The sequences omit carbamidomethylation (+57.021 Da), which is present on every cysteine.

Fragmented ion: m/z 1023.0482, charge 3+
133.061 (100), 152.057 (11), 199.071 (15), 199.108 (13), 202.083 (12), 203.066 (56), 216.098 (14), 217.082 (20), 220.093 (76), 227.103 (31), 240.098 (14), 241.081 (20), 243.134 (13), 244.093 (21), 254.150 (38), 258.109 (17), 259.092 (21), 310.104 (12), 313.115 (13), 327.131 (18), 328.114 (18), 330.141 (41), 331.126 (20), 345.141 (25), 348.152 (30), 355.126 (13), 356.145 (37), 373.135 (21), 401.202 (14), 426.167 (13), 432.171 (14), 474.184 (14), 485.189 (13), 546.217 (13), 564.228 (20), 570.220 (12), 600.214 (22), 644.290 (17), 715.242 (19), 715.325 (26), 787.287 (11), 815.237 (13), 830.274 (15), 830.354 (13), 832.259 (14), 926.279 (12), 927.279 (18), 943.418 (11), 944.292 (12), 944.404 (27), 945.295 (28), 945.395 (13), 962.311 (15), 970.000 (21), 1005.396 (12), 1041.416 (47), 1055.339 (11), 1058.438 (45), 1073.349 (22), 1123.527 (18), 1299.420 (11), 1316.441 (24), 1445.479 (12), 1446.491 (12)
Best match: no confident match

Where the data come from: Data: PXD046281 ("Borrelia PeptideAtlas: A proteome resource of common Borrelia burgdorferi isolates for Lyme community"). Sample: Borreliella burgdorferi. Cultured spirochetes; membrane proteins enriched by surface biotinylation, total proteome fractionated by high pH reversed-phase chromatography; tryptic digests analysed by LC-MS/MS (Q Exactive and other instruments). Conditions of this sample: run type: fraction series; strain: B31-5A4; extract: total proteome, high pH reversed-phase fractionation; fraction: fraction 4.